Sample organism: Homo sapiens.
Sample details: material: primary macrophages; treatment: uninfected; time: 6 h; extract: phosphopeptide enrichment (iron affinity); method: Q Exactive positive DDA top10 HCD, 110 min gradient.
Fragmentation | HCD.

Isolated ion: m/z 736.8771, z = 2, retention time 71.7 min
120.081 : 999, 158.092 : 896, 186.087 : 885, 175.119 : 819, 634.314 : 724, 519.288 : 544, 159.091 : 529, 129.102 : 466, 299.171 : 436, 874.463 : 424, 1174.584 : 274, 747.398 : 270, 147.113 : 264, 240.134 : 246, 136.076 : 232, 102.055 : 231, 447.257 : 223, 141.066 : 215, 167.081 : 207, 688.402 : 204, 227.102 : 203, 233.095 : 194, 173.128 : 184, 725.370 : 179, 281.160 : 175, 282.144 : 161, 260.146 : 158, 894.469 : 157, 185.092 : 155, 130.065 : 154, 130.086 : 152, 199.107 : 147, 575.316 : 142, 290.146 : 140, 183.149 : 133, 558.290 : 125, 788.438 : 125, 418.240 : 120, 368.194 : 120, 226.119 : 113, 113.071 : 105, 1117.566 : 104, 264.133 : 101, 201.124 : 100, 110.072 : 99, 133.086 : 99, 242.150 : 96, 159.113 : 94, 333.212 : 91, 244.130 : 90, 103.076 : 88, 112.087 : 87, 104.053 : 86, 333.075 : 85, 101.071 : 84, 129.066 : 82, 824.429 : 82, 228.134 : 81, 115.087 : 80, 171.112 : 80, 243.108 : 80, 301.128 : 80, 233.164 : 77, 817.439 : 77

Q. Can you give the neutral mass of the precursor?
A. Computed: 1471.740 Da. Method: (m/z − 1.00728) × 2.

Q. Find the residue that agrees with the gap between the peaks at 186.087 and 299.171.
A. Measured gap 113.084 versus residue mass 113.084: a match to leucine or isoleucine (L/I).

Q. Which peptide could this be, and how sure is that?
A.
1) NALGGWGELQNSVK, probability 0.99

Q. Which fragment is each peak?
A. 147.113 is y1; 333.212 is y3; 447.257 is y4; 575.316 is y5; 688.402 is y6; 817.439 is y7; 874.463 is y8; 1117.566 is y10; 1174.584 is y11; 186.087 is b2; 299.171 is b3; 129.102 is y1-H2O; 130.086 is y1-NH3; 558.290 is y5-NH3; 281.160 is b3-H2O; 282.144 is b3-NH3; 158.092 is a2; 228.134 is internal LGG; 242.150 is internal ALG; 301.128 is internal GGW; 101.071 is immonium Q; 102.055 is immonium E; 159.091 is immonium W